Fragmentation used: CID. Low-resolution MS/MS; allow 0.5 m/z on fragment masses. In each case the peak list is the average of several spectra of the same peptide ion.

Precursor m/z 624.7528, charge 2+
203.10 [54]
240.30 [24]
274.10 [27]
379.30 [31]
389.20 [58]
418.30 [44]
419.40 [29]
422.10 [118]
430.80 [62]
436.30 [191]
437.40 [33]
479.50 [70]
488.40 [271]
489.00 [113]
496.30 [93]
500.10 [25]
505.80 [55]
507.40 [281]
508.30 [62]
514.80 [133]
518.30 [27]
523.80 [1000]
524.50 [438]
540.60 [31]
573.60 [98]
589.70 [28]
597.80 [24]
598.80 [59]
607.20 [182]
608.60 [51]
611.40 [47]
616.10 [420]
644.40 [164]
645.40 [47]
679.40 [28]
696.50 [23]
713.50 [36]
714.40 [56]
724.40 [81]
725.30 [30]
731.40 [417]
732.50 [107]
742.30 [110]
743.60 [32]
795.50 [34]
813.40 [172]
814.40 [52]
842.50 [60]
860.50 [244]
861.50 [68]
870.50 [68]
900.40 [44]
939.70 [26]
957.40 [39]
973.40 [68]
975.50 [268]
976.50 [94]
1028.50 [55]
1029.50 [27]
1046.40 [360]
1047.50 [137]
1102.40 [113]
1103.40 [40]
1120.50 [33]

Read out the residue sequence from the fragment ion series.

The neutral mass calculated from the precursor m/z 624.7528 and charge 2+ is 1247.491 Da.

Beginning at water plus a proton (19.018), read the y ions from the C-terminus:
y? 379.30: +360.28 = a gap, left open
y? 436.30: +57.00 = G
y? 507.40: +71.10 = A
y? 644.40: +137.00 = H
y? 731.40: +87.00 = S
y? 860.50: +129.10 = E
y? 975.50: +115.00 = D
y? 1046.40: +70.90 = A
Last y -> MH+ (whole peptide): 202.10 = a mass that would fit A + M, or C + V, or D + S, or T + T

b ions: N-terminus first, starting mass one proton (1.007):
b2 203.10: +202.09 = a mass that would fit A + M, or C + V, or D + S, or T + T
b3 274.10: +71.00 = A
b4 389.20: +115.10 = D
b5 518.30: +129.10 = E
b7 742.30: +224.00 = a mass that would fit H + S
b8 813.40: +71.10 = A
b9 870.50: +57.10 = G
b10 973.40: +102.90 = C
b11 1102.40: +129.00 = E
Between the last b ion and the whole peptide (MH+ - H2O): 128.09 = K/Q

Putting the steps together: [202.09]ADESHAGCE(K/Q). This is not a full sequence.

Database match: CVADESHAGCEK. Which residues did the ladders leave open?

202.09 Da is CV, whose residues add up to 202.078.
The whole peptide comes to 1247.491 Da, against 1247.491 measured.

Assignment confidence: secure, 99%
Fragment ions: 203.10 [b(2)] | 274.10 [b(3)] | 379.30 [y(3)] | 389.20 [b(4)] | 418.30 [y(4)-H2O] | 430.80 [y(8)++] | 436.30 [y(4)] | 437.40 [y(4) isotope] | 488.40 [y(9)++] | 507.40 [y(5)] | 508.30 [y(5) isotope] | 514.80 [y(10)-H2O++] | 518.30 [b(5)] | 523.80 [y(10)++] | 573.60 [y(11)++] | 616.10 [prec-H2O++] | 644.40 [y(6)] | 645.40 [y(6) isotope] | 724.40 [b(7)-H2O] | 725.30 [b(7)-H2O isotope] | 731.40 [y(7)] | 732.50 [y(7) isotope] | 742.30 [b(7)] | 795.50 [b(8)-H2O] | 813.40 [b(8)] | 814.40 [b(8) isotope] | 860.50 [y(8)] | 861.50 [y(8) isotope] | 870.50 [b(9)] | 957.40 [y(9)-H2O] | 973.40 [b(10)] | 975.50 [y(9)] | 976.50 [y(9) isotope] | 1028.50 [y(10)-H2O] | 1046.40 [y(10)] | 1047.50 [y(10) isotope] | 1102.40 [b(11)] | 1103.40 [b(11) isotope]